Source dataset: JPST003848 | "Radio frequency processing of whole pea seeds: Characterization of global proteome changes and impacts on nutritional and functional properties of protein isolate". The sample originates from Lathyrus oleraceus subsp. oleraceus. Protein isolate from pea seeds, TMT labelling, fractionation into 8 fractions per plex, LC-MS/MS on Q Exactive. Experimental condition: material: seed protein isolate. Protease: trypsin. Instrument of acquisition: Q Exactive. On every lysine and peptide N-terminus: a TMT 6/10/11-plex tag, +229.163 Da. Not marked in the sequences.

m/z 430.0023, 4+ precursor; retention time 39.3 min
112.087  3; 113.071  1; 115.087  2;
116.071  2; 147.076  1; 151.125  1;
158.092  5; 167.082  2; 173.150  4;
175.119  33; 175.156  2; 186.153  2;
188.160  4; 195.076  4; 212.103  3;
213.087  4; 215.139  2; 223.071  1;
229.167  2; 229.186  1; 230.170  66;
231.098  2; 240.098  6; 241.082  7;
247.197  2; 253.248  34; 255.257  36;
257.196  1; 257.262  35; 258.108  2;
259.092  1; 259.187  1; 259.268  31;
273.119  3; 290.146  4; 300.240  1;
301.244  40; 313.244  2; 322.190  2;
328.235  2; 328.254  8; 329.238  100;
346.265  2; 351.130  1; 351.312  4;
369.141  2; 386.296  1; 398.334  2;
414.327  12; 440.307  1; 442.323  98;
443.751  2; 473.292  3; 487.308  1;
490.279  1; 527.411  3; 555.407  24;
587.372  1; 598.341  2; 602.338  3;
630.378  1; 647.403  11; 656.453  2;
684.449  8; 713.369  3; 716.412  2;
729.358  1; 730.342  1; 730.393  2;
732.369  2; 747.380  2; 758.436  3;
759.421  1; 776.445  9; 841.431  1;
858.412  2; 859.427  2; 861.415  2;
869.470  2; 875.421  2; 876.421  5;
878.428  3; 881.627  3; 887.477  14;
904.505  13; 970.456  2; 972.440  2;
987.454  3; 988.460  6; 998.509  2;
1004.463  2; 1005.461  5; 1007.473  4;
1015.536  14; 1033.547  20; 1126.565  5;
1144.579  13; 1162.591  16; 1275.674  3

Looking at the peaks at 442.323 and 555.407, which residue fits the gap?
The step is 113.084; leucine or isoleucine (L/I) has residue mass 113.084 and matches it.

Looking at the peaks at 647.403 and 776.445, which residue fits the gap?
A residue mass of 129.043, that of glutamate (E), matches the observed gap of 129.042.

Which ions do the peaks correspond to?
y1 +R (175.119); y2 +D (290.146); y3 +K (647.403); y4 +E (776.445); y5 +Q (904.505); y6 +E (1033.547); y7 +E (1162.591); y8 +L (1275.674); b1 +V (329.238); b2 +L (442.323); b3 +L (555.407); b4 +E (684.449); y1-NH3 (158.092); y2-NH3 (273.119); y3-NH3 (630.378); y4-H2O (758.436); y4-NH3 (759.421); y5-NH3 (887.477); y5-H2O(2+) (443.751); y6-H2O (1015.536); y7-H2O (1144.579); a1 (301.244); a2 (414.327); a3 (527.411); a4 (656.453); internal EE-CO (231.098); internal EQ-H2O (240.098); internal EE-H2O (241.082); internal EQ (258.108); internal EE (259.092); internal KD (473.292); internal EK (487.308); internal EKD (602.338); internal QEKD (730.393); imm(R-NH3) (112.087); whole tag (230.170)

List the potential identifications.
1. VLLEEQEKDR, 99%

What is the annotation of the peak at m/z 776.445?
The ion at m/z 776.445 is y4, corresponding to the last 4 residues (EKDR), charge 1+.